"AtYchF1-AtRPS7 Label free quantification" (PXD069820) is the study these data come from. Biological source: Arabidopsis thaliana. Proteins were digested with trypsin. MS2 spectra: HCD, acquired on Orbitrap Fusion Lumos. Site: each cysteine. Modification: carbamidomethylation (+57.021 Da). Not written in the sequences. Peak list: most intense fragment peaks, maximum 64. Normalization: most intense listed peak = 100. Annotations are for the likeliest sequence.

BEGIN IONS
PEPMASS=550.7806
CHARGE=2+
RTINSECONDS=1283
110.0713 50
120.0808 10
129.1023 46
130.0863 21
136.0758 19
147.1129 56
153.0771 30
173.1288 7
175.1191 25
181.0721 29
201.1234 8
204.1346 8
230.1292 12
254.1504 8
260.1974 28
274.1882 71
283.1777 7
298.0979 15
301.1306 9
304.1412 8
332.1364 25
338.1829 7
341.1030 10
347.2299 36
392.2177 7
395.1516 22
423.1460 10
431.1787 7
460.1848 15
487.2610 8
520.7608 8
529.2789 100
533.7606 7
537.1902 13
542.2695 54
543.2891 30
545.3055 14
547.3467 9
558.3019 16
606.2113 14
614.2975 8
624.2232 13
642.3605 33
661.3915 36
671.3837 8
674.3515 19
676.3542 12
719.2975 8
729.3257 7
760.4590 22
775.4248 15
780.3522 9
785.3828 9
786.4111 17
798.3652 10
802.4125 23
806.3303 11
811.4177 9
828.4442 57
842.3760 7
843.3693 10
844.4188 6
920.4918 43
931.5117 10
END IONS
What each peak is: {"Imm-H": 110.0713, "y1-H2O": 129.1023, "y1-NH3": 130.0863, "y1": 147.1129, "a1": 153.0771, "b1": 181.0721, "y2": 260.1974, "b2": 341.1030, "y3": 347.2299, "b4-NH3": 537.1902, "precursor-NH3++": 542.2695, "y5": 547.3467, "b5-NH3": 624.2232, "y6": 661.3915, "y7": 760.4590, "y8": 920.4918}
Proposed peptide: (+43.01)-HCVNSISLK 90%
Molecular formula: C45H77N15O15S; Calculated mass: 1099.5444 Da; Intensity explained: 39%; Bonds covered: 7 of 8; Neutral mass: 1099.547 Da; Residues the ladder does not order: S5-I6